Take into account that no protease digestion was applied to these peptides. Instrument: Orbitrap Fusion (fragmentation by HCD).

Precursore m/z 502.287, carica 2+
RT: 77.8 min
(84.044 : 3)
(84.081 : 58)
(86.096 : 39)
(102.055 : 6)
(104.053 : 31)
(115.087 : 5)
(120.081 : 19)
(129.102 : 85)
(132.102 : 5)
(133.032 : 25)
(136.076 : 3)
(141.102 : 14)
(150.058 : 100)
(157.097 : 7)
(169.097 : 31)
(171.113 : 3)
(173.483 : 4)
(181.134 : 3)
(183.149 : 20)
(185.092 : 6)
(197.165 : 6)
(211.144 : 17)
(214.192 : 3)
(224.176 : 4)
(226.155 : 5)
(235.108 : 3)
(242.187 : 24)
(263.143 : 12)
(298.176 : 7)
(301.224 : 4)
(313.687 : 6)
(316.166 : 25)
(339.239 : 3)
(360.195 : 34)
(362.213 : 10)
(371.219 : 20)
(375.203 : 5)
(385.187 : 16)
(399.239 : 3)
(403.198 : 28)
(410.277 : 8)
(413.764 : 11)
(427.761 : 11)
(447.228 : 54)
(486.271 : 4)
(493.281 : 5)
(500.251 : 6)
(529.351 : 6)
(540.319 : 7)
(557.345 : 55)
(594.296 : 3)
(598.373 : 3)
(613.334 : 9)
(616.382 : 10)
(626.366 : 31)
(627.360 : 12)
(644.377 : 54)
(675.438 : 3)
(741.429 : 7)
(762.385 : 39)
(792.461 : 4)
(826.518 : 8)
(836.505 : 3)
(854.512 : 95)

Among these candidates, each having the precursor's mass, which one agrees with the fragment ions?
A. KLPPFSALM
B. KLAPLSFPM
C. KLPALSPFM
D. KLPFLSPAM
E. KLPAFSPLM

Chosen: E (KLPAFSPLM). A count of matched b and y ions gives 9 for A, 7 for B, 8 for C, 6 for D and 15 for E.

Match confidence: firm
What each peak is:
ion	m/z
y1	150.058
y2	263.143
y3	360.195
y4	447.228
y5	594.296
y7	762.385
b2	242.187
b3	339.239
b4	410.277
b5	557.345
b6	644.377
b7	741.429
b7 2+	371.219
b8	854.512
b8 2+	427.761
b2-H2O	224.176
b5-NH3	540.319
b6-H2O	626.366
b6-H2O 2+	313.687
b7-H2O 2+	362.213
b8-H2O	836.505
a2	214.192
a5	529.351
a6	616.382
a8	826.518
precursor-H2O 2+	493.281
int PA-CO	141.102
int SP-CO	157.097
int PA	169.097
int LP-CO	183.149
int SP	185.092
int LP	211.144
int FS	235.108
int SPL	298.176
int PAF	316.166
int PAFS	403.198
int PAFSP	500.251
int PAFSPL	613.334
imm(K-NH3)	84.081
imm(L/I)	86.096
imm(M)	104.053
imm(F)	120.081